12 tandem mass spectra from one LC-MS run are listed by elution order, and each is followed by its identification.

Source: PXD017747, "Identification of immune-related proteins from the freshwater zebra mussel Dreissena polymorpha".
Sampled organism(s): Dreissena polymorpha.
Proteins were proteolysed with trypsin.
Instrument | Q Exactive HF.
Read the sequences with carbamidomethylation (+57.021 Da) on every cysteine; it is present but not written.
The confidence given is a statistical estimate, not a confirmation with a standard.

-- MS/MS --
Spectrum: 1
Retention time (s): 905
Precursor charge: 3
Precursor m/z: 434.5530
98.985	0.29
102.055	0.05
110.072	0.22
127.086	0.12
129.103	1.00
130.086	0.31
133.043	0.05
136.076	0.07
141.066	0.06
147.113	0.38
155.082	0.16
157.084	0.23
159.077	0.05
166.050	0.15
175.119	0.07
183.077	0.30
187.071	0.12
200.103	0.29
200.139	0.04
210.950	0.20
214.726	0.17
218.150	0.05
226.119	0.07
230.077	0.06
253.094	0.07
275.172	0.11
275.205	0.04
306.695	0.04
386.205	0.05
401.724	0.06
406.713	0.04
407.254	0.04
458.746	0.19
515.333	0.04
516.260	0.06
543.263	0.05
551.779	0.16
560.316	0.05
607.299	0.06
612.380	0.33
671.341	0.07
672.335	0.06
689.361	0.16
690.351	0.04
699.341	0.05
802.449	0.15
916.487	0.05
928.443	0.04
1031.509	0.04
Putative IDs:
* AQADNLEREGAK	0.99
Chemical formula: C52H88N18O21 | Protein match: Apple domain-containing protein (DPMN_062230, A0A9D4C9F4)
Peak labels: 147.113 (y1 +K), 218.150 (y2 +A), 275.172 (y3 +G), 560.316 (y5 +RE), 689.361 (y6 +E), 802.449 (y7 +L), 401.724 (y7^2), 916.487 (y8 +N), 458.746 (y8^2), 1031.509 (y9 +D), 516.260 (y9^2), 551.779 (y10^2 +A), 200.103 (b2 +AQ), 129.103 (y1-H2O), 130.086 (y1-NH3), 200.139 (y2-H2O), 386.205 (y4-H2O), 671.341 (y6-H2O), 672.335 (y6-NH3), 543.263 (y10-NH3^2), 607.299 (y11-NH3^2), 183.077 (b2-NH3), 159.077 (int(AD-CO)), 187.071 (int(AD)), 230.077 (int(DN)), 102.055 (Imm-E)

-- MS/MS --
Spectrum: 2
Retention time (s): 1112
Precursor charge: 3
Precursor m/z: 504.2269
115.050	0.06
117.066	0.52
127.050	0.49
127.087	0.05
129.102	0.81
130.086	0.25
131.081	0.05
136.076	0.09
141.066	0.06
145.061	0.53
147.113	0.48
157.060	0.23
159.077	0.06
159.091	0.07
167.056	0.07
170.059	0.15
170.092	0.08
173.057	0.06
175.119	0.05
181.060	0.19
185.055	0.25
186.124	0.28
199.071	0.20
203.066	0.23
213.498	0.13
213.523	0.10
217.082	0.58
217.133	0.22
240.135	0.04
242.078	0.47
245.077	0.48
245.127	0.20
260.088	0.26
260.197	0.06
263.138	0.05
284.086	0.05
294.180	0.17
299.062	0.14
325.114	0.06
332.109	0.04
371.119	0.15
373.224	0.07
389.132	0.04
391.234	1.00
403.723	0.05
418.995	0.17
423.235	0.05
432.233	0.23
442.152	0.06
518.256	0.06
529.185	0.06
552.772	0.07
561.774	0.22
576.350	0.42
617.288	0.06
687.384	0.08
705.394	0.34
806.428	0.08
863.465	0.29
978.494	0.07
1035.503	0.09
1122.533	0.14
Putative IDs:
* GSDESGDGTEGKPFK	0.99
Chemical formula: C62H95N17O27 | Protein match: Asparagine--tRNA ligase, cytoplasmic (DPMN_115453, A0A9D4QSH3)
Peak labels: 147.113 (y1 +K), 294.180 (y2 +F), 391.234 (y3 +P), 576.350 (y5 +GK), 705.394 (y6 +E), 806.428 (y7 +T), 403.723 (y7^2), 863.465 (y8 +G), 432.233 (y8^2), 978.494 (y9 +D), 1035.503 (y10 +G), 518.256 (y10^2), 1122.533 (y11 +S), 561.774 (y11^2), 145.061 (b2 +GS), 260.088 (b3 +D), 389.132 (b4 +E), 129.102 (y1-H2O), 130.086 (y1-NH3), 373.224 (y3-H2O), 687.384 (y6-H2O), 423.235 (y8-H2O^2), 552.772 (y11-H2O^2), 617.288 (y12-H2O^2), 127.050 (b2-H2O), 242.078 (b3-H2O), 371.119 (b4-H2O), 117.066 (a2), 131.081 (int(GT-CO)), 141.066 (int(GT-H2O)), 159.077 (int(GT)), 173.057 (int(GD)), 185.055 (int(SD-H2O)), 186.124 (int(GK)), 199.071 (int(ES-H2O)), 203.066 (int(SD)), 217.082 (int(ES)), 217.133 (int(PF-CO)), 245.077 (int(DE)), 245.127 (int(PF)), 332.109 (int(SDE))

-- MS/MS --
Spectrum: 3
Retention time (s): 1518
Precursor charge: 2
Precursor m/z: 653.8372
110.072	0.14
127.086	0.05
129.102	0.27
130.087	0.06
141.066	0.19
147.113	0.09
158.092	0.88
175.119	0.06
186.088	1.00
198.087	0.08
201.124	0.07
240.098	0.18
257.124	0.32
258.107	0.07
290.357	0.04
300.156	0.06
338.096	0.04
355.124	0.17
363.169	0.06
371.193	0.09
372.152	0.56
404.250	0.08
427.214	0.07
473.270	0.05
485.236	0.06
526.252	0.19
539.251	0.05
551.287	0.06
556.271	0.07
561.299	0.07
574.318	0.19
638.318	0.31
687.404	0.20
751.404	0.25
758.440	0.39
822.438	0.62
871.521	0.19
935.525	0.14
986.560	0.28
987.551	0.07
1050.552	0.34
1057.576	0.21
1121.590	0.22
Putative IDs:
* NAADIAISM[+15.9949]KEK	0.99
Chemical formula: C54H95N15O20S | Protein match: C3/C5 convertase (DPMN_149684, A0A9D4J5J2)
Peak labels: 147.113 (y1 +K), 404.250 (y3 +KE), 551.287 (y4 +M[+15.9949]), 638.318 (y5 +S), 751.404 (y6 +I), 822.438 (y7 +A), 935.525 (y8 +I), 1050.552 (y9 +D), 1121.590 (y10 +A), 561.299 (y10^2), 186.088 (b2 +NA), 257.124 (b3 +A), 372.152 (b4 +D), 485.236 (b5 +I), 556.271 (b6 +A), 129.102 (y1-H2O), 130.087 (y1-NH3), 574.318 (y5-CH4SO), 687.404 (y6-CH4SO), 758.440 (y7-CH4SO), 871.521 (y8-CH4SO), 240.098 (b3-NH3), 355.124 (b4-NH3), 539.251 (b6-NH3), 158.092 (a2), 201.124 (int(IS)), 258.107 (int(AAD)), 300.156 (int(ADI)), 363.169 (int(SM[+15.9949]K)), 371.193 (int(AADI))

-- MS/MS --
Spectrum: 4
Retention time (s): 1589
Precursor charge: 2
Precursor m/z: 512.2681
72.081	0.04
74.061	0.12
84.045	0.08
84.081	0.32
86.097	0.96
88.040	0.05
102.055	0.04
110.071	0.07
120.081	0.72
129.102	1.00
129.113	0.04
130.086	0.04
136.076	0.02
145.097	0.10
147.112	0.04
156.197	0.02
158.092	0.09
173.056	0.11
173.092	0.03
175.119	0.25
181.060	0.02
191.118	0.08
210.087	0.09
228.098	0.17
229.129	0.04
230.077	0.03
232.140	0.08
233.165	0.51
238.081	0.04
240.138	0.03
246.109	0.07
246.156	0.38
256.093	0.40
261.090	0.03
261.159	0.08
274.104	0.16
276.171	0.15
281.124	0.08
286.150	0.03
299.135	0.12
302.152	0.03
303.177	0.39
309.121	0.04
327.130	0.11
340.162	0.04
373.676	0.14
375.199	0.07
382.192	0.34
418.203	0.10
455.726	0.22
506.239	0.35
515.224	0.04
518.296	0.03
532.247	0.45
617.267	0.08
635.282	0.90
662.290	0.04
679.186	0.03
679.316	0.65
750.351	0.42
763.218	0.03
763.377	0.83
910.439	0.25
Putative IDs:
* IFKEMEAR	0.99
Chemical formula: C45H74N12O13S
Peak labels: 175.119 (y1 +R), 246.156 (y2 +A), 375.199 (y3 +E), 506.239 (y4 +M), 635.282 (y5 +E), 763.377 (y6 +K), 382.192 (y6^2), 910.439 (y7 +F), 455.726 (y7^2), 261.159 (b2 +IF), 518.296 (b4 +KE), 158.092 (y1-NH3), 229.129 (y2-NH3), 617.267 (y5-H2O), 373.676 (y6-NH3^2), 233.165 (a2), 261.090 (int(EM)), 276.171 (int(FK)), 84.045 (Imm-E-H2O), 84.081 (Imm-K-NH3), 86.097 (Imm-L/I), 102.055 (Imm-E), 120.081 (Imm-F), 129.113 (Imm-R)

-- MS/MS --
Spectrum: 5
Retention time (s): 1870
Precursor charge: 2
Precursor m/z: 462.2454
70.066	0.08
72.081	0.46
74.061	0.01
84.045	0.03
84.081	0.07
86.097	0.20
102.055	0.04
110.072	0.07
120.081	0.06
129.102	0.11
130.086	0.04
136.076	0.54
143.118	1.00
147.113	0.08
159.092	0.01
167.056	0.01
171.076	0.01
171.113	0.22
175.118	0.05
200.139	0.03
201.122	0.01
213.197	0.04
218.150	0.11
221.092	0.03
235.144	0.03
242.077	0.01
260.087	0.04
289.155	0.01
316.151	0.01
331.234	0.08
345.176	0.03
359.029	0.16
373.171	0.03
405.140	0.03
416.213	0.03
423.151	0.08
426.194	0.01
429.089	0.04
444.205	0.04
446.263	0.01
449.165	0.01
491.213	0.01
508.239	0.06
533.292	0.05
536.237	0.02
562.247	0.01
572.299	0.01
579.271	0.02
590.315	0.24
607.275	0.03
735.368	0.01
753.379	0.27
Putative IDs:
* AVYGSDLAK	0.99
Chemical formula: C41H66N10O14 | Protein match: MIB/HERC2 domain-containing protein (DPMN_077952, A0A9D3YQA5)
Peak labels: 147.113 (y1 +K), 218.150 (y2 +A), 331.234 (y3 +L), 446.263 (y4 +D), 533.292 (y5 +S), 590.315 (y6 +G), 753.379 (y7 +Y), 171.113 (b2 +AV), 129.102 (y1-H2O), 130.086 (y1-NH3), 200.139 (y2-H2O), 201.122 (y2-NH3), 572.299 (y6-H2O), 735.368 (y7-H2O), 143.118 (a2), 221.092 (int(YG)), 242.077 (int(GSD-H2O)), 260.087 (int(GSD)), 316.151 (int(SDL)), 373.171 (int(GSDL)), 423.151 (int(YGSD)), 72.081 (Imm-V), 84.081 (Imm-K-NH3), 86.097 (Imm-L/I), 136.076 (Imm-Y)

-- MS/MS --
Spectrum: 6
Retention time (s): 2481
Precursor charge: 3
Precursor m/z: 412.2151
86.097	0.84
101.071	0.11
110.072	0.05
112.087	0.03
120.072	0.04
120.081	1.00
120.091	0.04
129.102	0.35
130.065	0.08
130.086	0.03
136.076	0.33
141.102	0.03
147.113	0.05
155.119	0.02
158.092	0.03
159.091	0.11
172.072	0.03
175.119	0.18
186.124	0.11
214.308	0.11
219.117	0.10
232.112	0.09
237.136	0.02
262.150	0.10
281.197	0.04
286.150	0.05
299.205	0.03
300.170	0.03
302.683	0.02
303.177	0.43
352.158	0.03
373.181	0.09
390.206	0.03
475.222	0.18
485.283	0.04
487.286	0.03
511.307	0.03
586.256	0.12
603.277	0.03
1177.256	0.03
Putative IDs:
* GKLWFQGDQR	0.99
Chemical formula: C56H83N17O15
Peak labels: 175.119 (y1 +R), 303.177 (y2 +Q), 475.222 (y4 +GD), 603.277 (y5 +Q), 186.124 (b2 +GK), 299.205 (b3 +L), 485.283 (b4 +W), 158.092 (y1-NH3), 286.150 (y2-NH3), 586.256 (y5-NH3), 281.197 (b3-H2O), 141.102 (b3-H2O^2), 300.170 (int(LW)), 86.097 (Imm-L/I), 101.071 (Imm-Q), 112.087 (Imm-R-NH3), 120.081 (Imm-F), 159.091 (Imm-W)

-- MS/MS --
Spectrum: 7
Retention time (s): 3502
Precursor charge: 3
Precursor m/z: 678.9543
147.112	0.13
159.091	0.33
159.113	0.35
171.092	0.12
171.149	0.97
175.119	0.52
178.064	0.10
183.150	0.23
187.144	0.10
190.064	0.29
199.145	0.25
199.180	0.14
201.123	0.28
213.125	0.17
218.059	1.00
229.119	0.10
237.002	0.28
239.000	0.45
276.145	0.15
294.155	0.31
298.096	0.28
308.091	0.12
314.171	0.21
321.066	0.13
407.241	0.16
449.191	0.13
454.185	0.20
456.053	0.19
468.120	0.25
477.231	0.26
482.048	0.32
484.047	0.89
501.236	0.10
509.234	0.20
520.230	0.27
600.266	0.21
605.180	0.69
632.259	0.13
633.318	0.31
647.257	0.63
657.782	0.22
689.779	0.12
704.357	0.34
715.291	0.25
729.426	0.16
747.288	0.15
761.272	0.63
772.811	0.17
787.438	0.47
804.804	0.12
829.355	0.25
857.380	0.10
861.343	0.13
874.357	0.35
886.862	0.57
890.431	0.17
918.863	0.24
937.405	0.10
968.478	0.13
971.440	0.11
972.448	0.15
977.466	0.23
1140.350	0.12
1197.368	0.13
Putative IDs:
* SVCSDAM[+15.9949]YQSWALANCR	0.90
Chemical formula: C83H127N25O29S3 | Protein match: Uncharacterized protein (DPMN_176533, A0A9D4EAB5)
Peak labels: 175.119 (y1 +R), 449.191 (y3 +NC), 520.230 (y4 +A), 633.318 (y5 +L), 704.357 (y6 +A), 890.431 (y7 +W), 977.466 (y8 +S), 159.113 (a2), 159.091 (Imm-W)

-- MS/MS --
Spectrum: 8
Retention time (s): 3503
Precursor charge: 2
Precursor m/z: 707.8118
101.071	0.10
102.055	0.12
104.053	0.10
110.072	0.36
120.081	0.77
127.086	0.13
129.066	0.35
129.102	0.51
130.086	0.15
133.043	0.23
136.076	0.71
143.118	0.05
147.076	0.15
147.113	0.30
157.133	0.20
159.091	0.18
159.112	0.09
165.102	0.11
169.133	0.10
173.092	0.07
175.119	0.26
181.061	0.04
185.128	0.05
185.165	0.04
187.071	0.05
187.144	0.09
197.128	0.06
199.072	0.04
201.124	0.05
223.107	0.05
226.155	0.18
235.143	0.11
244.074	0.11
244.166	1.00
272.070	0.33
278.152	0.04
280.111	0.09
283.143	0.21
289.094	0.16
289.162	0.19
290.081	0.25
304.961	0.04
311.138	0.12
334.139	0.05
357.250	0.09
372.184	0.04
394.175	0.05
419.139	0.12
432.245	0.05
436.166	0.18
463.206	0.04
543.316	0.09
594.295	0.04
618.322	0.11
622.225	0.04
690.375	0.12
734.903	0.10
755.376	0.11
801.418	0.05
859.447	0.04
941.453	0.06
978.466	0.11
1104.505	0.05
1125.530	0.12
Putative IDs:
* ECFCQFGEIPK	0.99
Chemical formula: C62H91N15O19S2 | Protein match: Uncharacterized protein (DPMN_124594, A0A9D4GTP5)
Peak labels: 147.113 (y1 +K), 244.166 (y2 +P), 357.250 (y3 +I), 543.316 (y5 +GE), 690.375 (y6 +F), 978.466 (y8 +CQ), 1125.530 (y9 +F), 290.081 (b2 +EC), 129.102 (y1-H2O), 130.086 (y1-NH3), 226.155 (y2-H2O), 801.418 (y7-NH3), 272.070 (b2-H2O), 419.139 (b3-H2O), 102.055 (a1), 334.139 (int(FGE)), 436.166 (int(FCQ)), 101.071 (Imm-Q), 120.081 (Imm-F), 133.043 (Imm-C(cam))

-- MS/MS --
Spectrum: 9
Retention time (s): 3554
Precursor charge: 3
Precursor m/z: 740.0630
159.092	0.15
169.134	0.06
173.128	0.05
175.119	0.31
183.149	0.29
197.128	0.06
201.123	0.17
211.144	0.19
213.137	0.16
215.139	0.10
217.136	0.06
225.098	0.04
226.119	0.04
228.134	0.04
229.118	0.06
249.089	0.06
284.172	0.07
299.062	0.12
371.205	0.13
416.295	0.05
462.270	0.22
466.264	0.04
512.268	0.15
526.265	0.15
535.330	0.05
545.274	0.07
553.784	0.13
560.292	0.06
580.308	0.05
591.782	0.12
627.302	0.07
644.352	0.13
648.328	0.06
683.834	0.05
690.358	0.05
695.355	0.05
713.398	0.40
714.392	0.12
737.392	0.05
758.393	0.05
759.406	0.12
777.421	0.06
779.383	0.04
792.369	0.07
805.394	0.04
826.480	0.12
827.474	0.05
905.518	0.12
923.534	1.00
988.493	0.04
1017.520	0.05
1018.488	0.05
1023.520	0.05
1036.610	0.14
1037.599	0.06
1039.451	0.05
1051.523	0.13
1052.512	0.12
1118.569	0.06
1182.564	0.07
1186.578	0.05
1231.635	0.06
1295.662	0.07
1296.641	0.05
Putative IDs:
* KKGDFNTM[+15.9949]LMLPLGTALSHK	0.90
Chemical formula: C98H164N26O28S2 | Protein match: Vitellogenin domain-containing protein (DPMN_192633, A0A9D4BFA6)
Peak labels: 284.172 (y2 +HK), 371.205 (y3 +S), 713.398 (y7), 826.480 (y8 +L), 923.534 (y9 +P), 462.270 (y9^2), 1036.610 (y10 +L), 714.392 (y13^2 +M[+15.9949]LM), 690.358 (b6), 1051.523 (b9 +TM[+15.9949]L), 526.265 (b9^2), 1182.564 (b10 +M), 591.782 (b10^2), 1295.662 (b11 +L), 648.328 (b11^2), 905.518 (y9-H2O), 1118.569 (b10-CH4SO), 173.128 (int(LS-CO)), 183.149 (int(LP-CO)), 201.123 (int(LS)), 211.144 (int(LP)), 225.098 (int(SH)), 249.089 (int(TM[+15.9949]))

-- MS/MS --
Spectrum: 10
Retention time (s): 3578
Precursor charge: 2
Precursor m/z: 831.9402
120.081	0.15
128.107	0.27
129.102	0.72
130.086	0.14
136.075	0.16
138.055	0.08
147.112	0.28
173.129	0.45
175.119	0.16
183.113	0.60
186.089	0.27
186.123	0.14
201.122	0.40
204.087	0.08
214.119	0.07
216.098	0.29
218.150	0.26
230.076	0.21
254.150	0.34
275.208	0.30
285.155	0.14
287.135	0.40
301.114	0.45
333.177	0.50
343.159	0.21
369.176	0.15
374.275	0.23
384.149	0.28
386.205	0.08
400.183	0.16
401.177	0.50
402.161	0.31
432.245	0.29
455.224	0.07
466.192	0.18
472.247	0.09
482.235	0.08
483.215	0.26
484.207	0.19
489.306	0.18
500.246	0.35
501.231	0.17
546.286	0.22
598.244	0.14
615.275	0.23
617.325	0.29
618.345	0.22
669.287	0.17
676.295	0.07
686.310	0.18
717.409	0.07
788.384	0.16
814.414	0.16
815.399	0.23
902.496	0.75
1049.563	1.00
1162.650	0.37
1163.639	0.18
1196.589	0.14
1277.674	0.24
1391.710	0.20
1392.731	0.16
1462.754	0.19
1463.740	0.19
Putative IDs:
* VTANDLFANVEDVKK	0.99
Chemical formula: C73H119N19O25 | Protein match: NTR domain-containing protein (DPMN_172131, A0A9D4E2J1)
Peak labels: 147.112 (y1 +K), 275.208 (y2 +K), 374.275 (y3 +V), 489.306 (y4 +D), 618.345 (y5 +E), 717.409 (y6 +V), 902.496 (y8 +AN), 1049.563 (y9 +F), 1162.650 (y10 +L), 1277.674 (y11 +D), 1391.710 (y12 +N), 1462.754 (y13 +A), 201.122 (b2 +VT), 386.205 (b4 +AN), 501.231 (b5 +D), 129.102 (y1-H2O), 130.086 (y1-NH3), 183.113 (b2-H2O), 254.150 (b3-H2O), 369.176 (b4-NH3), 483.215 (b5-H2O), 484.207 (b5-NH3), 814.414 (b8-H2O), 815.399 (b8-NH3), 173.129 (a2), 186.089 (int(AN)), 186.123 (int(NV-CO)), 214.119 (int(NV)), 230.076 (int(ND)), 285.155 (int(ANV)), 287.135 (int(TAN)), 301.114 (int(AND)), 343.159 (int(NDL)), 402.161 (int(TAND)), 120.081 (Imm-F)

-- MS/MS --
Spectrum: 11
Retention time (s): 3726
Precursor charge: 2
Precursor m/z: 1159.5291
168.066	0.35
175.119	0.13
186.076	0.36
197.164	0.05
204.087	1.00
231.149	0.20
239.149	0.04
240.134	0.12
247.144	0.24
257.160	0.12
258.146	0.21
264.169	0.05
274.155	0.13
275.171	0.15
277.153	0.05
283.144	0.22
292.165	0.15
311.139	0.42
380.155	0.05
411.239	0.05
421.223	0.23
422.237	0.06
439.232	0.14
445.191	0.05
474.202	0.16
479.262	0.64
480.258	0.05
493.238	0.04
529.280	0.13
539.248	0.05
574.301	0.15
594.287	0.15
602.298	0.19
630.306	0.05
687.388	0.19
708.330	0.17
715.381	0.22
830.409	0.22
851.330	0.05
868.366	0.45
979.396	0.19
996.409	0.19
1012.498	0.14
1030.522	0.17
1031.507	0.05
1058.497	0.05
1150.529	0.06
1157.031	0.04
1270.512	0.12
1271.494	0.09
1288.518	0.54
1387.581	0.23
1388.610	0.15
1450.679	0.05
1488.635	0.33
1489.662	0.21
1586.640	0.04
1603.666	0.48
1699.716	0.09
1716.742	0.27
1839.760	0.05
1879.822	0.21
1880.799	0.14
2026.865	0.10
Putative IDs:
* KYFYLDTVEYQCNDGFQK	0.99
Chemical formula: C106H148N24O33S | Protein match: Sushi, von Willebrand factor type A, EGF and pentraxin domain-containing protein 1 (DPMN_082738, A0A9D3Y9T2)
Peak labels: 275.171 (y2 +QK), 422.237 (y3 +F), 479.262 (y4 +G), 594.287 (y5 +D), 708.330 (y6 +N), 868.366 (y7 +C), 996.409 (y8 +Q), 1288.518 (y10 +EY), 1387.581 (y11 +V), 1488.635 (y12 +T), 1603.666 (y13 +D), 1716.742 (y14 +L), 1879.822 (y15 +Y), 2026.865 (y16 +F), 292.165 (b2 +KY), 439.232 (b3 +F), 602.298 (b4 +Y), 715.381 (b5 +L), 830.409 (b6 +D), 1030.522 (b8 +TV), 1450.679 (b11 +EYQ), 1839.760 (b14 +CND), 257.160 (y2-H2O), 258.146 (y2-NH3), 851.330 (y7-NH3), 979.396 (y8-NH3), 1270.512 (y10-H2O), 1271.494 (y10-NH3), 1586.640 (y13-NH3), 1699.716 (y14-NH3), 274.155 (b2-H2O), 421.223 (b3-H2O), 1012.498 (b8-H2O), 264.169 (a2), 411.239 (a3), 574.301 (a4), 687.388 (a5), 1150.529 (parent-H2O^2), 277.153 (int(YL)), 283.144 (int(YF-CO)), 311.139 (int(YF)), 445.191 (int(DTVE)), 474.202 (int(YFY)), 539.248 (int(FYLD))

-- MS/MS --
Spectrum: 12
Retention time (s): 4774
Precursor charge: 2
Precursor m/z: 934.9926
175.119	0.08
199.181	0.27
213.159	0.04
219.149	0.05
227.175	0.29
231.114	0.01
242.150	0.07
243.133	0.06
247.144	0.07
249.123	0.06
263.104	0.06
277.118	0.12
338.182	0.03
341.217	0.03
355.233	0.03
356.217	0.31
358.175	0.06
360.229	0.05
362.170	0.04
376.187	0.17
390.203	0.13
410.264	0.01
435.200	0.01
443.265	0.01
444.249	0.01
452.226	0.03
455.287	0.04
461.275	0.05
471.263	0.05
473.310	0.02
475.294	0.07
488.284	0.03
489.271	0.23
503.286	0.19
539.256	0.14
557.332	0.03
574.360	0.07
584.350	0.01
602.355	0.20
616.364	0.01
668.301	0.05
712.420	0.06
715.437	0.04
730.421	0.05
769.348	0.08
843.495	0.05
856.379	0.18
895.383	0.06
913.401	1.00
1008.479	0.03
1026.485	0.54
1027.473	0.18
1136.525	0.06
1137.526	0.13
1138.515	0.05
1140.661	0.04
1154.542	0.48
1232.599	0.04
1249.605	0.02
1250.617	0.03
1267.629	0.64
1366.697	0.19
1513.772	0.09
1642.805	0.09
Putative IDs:
* IIEFVLQIGSTESNYR	0.99
Chemical formula: C84H133N21O27 | Protein match: Reelin (DPMN_131701, A0A9D4FR46)
Peak labels: 175.119 (y1 +R), 338.182 (y2 +Y), 452.226 (y3 +N), 539.256 (y4 +S), 668.301 (y5 +E), 769.348 (y6 +T), 856.379 (y7 +S), 913.401 (y8 +G), 1026.485 (y9 +I), 1154.542 (y10 +Q), 1267.629 (y11 +L), 1366.697 (y12 +V), 1513.772 (y13 +F), 1642.805 (y14 +E), 227.175 (b2 +II), 356.217 (b3 +E), 503.286 (b4 +F), 602.355 (b5 +V), 715.437 (b6 +L), 843.495 (b7 +Q), 435.200 (y3-NH3), 895.383 (y8-H2O), 1008.479 (y9-H2O), 1136.525 (y10-H2O), 1137.526 (y10-NH3), 584.350 (b5-H2O), 199.181 (a2), 475.294 (a4), 574.360 (a5), 213.159 (int(VL)), 219.149 (int(FV-CO)), 242.150 (int(LQ)), 243.133 (int(IE)), 247.144 (int(FV)), 249.123 (int(EF-CO)), 277.118 (int(EF)), 341.217 (int(VLQ)), 355.233 (int(LQI)), 358.175 (int(EFV-H2O)), 360.229 (int(FVL)), 376.187 (int(EFV)), 390.203 (int(IEF)), 488.284 (int(FVLQ)), 489.271 (int(IEFV))